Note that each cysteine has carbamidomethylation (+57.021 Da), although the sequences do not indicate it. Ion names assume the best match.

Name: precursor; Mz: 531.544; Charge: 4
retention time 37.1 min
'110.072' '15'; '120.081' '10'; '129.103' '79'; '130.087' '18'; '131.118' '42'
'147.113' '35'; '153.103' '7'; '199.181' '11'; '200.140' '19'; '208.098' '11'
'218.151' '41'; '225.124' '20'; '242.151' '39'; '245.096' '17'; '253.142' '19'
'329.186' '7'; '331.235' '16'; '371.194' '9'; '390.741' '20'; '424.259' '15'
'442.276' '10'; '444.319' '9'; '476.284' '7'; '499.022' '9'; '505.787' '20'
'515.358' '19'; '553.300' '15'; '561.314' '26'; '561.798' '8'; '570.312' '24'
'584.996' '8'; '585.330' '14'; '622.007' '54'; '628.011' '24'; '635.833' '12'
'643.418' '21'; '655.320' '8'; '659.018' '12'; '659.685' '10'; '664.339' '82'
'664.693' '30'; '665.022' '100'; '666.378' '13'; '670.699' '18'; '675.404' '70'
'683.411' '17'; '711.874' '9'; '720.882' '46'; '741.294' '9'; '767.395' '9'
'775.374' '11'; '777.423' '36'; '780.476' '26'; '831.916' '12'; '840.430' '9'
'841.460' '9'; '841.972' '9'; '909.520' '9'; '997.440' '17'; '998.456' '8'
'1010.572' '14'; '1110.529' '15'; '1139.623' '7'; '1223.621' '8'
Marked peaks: 110.072 (imm H) | 129.103 (y1-H2O) | 130.087 (y1-NH3) | 147.113 (y1) | 200.140 (y2-H2O) | 218.151 (y2) | 225.124 (b2-NH3) | 242.151 (b2) | 331.235 (y3) | 390.741 (y7++) | 444.319 (y4) | 505.787 (y9++) | 515.358 (y5) | 561.798 (y10-NH3++) | 570.312 (y10++) | 628.011 (y16+++) | 643.418 (y6) | 670.699 (y17+++) | 780.476 (y7) | 831.916 (b14-NH3++) | 840.430 (b14++) | 909.520 (y8) | 1010.572 (y9) | 1139.623 (y10)
Top candidate: LQRRLLGM[Oxidation]ETEHQALLAK
How sure: 90%
Mods: oxidation on M8; Explained intensity: 39%; Backbone bonds with an ion: 12 of 17; Protein match: Tuftelin (TUFT1, Q9NNX1); Position in protein: 232-249; Measured neutral mass: 2122.147 Da; Residues the ladder does not order: R3-M8

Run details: Source species: Homo sapiens. Fragment ions were generated by HCD.